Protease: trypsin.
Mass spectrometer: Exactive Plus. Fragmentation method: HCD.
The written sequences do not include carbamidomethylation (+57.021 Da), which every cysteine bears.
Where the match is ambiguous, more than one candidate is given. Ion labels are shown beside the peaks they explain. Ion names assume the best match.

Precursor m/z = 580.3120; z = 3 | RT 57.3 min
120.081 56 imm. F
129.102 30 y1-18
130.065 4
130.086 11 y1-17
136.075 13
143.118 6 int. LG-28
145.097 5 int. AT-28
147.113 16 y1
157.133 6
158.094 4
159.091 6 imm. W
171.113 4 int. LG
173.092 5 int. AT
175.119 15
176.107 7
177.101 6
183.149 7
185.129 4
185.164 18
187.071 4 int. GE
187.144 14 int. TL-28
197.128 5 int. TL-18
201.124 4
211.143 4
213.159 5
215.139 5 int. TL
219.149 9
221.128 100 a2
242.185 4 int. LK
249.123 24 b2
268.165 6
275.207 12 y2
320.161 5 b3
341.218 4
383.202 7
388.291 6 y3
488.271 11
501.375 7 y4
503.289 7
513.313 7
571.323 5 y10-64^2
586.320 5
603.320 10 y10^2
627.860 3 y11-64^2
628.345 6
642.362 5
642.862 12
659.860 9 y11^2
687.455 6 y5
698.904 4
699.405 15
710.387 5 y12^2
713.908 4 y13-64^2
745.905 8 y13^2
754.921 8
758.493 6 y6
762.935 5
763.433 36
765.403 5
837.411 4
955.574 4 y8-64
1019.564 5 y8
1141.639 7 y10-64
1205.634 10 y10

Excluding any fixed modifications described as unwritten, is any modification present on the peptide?
Yes. To report: oxidation on M9.

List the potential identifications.
TFATLGENM[Oxidation]AWLLKK (99%)

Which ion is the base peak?
m/z: 221.128 | Ion: a2 | Description: the first 2 residues (TF), charge 1+, minus CO

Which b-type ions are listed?
b2 and b3.

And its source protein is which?
NADPH-dependent FMN reductase (Moth_1770, Q2RHL8), residues 174 to 188.